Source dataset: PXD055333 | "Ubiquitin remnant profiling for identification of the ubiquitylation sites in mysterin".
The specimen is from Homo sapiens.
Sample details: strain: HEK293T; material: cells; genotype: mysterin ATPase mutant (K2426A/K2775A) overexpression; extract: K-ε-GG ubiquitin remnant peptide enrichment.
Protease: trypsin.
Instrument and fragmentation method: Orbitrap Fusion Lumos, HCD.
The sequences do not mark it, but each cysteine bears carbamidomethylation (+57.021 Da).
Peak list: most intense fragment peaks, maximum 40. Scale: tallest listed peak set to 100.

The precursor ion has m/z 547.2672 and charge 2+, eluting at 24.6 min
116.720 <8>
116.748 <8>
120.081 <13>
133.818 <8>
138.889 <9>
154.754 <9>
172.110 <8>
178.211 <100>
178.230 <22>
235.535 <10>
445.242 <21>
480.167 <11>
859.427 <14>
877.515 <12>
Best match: FSGK[GG]DPNSK [90%]
Mods: a diglycine remnant of ubiquitin on K4; Molecular formula: C46H72N14O17; Precursor mass error: -0.1 ppm; Intensity explained: 19%; Bonds covered: 2 of 8; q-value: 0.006; Order taken from the database: F1-S2, G3-D5, P6-K9
Interpreted peaks:
116.720 <8> unassigned
116.748 <8> unassigned
120.081 <13> imm F
133.818 <8> unassigned
138.889 <9> unassigned
154.754 <9> unassigned
172.110 <8> unassigned
178.211 <100> unassigned
178.230 <22> unassigned
235.535 <10> unassigned
445.242 <21> y4
480.167 <11> unassigned
859.427 <14> y7
877.515 <12> unassigned